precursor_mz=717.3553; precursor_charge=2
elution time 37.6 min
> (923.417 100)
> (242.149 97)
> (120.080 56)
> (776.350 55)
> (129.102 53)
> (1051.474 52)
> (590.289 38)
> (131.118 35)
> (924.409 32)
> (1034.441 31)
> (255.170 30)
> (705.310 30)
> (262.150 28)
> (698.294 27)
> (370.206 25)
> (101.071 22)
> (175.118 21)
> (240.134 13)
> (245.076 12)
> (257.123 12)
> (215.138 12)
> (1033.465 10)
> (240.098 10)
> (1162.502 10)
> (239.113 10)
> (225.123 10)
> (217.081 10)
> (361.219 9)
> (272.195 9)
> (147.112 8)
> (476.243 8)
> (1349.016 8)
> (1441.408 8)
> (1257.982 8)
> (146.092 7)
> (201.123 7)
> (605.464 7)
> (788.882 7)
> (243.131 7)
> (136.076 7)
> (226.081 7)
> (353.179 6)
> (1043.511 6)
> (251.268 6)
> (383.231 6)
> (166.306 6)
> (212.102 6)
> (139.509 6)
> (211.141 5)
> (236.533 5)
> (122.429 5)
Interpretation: [Acetyl]-VLQQFADNDVSR [firm]
Modifications: acetylation on the N-terminus
Molecular formula: C61H96N18O22
Calculated mass: 1432.6947 Da
Precursor error: +1.0 ppm
Intensity explained: 64%
Bond coverage: 10 of 11
Protein: Peroxisomal multifunctional enzyme type 2 (HSD17B4, P51659)
Location: 544-555
Organism: Homo sapiens
Ions assigned: 175.118 (y1 +R), 262.150 (y2 +S), 361.219 (y3 +V), 476.243 (y4 +D), 590.289 (y5 +N), 705.310 (y6 +D), 776.350 (y7 +A), 923.417 (y8 +F), 1051.474 (y9 +Q), 255.170 (b2 +[Acetyl]-VL), 383.231 (b3 +Q), 1033.465 (y9-H2O), 1034.441 (y9-NH3), 1162.502 (y10-NH3), 242.149 (int(LQ)), 257.123 (int(QQ)), 370.206 (int(LQQ)), 101.071 (immonium Q), 120.080 (immonium F)

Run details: The biological source of the sample is Homo sapiens. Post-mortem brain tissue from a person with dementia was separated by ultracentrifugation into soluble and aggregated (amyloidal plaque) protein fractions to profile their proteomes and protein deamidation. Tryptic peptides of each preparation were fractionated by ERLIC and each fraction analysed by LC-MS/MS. Sample details: run type: fraction series; material: post-mortem brain tissue; clinical group: dementia; fraction: ERLIC fraction 15. Protein digestion was performed with trypsin. The fragmentation method was HCD.